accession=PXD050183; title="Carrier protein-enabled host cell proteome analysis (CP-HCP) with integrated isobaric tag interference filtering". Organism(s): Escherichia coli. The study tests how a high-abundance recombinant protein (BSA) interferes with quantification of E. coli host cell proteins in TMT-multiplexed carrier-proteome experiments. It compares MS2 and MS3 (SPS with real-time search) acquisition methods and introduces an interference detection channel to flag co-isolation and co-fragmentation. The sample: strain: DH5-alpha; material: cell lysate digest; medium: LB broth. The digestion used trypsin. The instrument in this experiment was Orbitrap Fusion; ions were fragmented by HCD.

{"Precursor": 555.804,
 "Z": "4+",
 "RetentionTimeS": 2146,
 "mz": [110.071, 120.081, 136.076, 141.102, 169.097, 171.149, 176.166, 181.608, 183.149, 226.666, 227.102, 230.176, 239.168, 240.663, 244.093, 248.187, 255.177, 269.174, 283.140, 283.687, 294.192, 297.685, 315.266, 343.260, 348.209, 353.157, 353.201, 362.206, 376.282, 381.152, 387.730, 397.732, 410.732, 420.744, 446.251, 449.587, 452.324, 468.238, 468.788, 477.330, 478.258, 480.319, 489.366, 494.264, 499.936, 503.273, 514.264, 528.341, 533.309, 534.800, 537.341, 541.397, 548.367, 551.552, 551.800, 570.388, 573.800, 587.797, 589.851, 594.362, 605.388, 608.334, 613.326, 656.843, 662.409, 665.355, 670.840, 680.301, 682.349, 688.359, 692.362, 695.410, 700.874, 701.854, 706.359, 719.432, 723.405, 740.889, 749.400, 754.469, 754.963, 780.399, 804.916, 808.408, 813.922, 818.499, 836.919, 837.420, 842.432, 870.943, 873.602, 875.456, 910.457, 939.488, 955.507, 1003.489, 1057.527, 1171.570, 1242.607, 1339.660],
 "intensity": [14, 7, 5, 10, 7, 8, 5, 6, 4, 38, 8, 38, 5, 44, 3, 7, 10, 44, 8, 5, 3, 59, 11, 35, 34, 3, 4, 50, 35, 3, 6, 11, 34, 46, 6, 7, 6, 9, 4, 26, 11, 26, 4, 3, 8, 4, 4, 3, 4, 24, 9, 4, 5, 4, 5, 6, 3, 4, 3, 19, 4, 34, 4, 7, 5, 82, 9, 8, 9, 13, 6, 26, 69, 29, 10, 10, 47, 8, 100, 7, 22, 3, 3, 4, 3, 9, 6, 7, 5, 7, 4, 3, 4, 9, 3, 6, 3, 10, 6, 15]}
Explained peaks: 110.071 [immonium H], 120.081 [immonium F], 141.102 [int PA-CO], 169.097 [int PA], 227.102 [int EP], 239.168 [y2++], 240.663 [b2++], 244.093 [int GGE], 269.174 [b3++], 283.140 [int PAN], 294.192 [y4-H2O++], 297.685 [b4++], 315.266 [a1+], 343.260 [b1+], 353.201 [b5-H2O++], 362.206 [b5++], 376.282 [y1+], 381.152 [int HGGE], 410.732 [b6++], 446.251 [b7++], 452.324 [a2+], 477.330 [y2+], 478.258 [y8++], 480.319 [b2+], 494.264 [b8-H2O++], 503.273 [b8++], 534.800 [y9++], 537.341 [b3+], 548.367 [y3+], 551.552 [precursor-NH3++++], 551.800 [precursor-NH3++++ M+1], 594.362 [b4+], 605.388 [y4+], 608.334 [y10++], 656.843 [y11-NH3++], 662.409 [y5+], 665.355 [y11++], 692.362 [y12-NH3++], 695.410 [a5+], 700.874 [y12++], 701.854 [b11++], 719.432 [y6+], 723.405 [b5+], 740.889 [y13-NH3++], 749.400 [y13++], 804.916 [y14-H2O++], 808.408 [b14++], 813.922 [y14++], 818.499 [y7+], 836.919 [b15++], 837.420 [b15++ M+1], 842.432 [y15++], 870.943 [y16++], 939.488 [y17++], 955.507 [y8+]
Peptide matches:
1. [TMT6plex]-LHGGEPANFLDVGGGATK[TMT6plex] with a sodium ion in place of a proton (+21.982 Da) (unlocalised): 90%
Protein's organism: Escherichia coli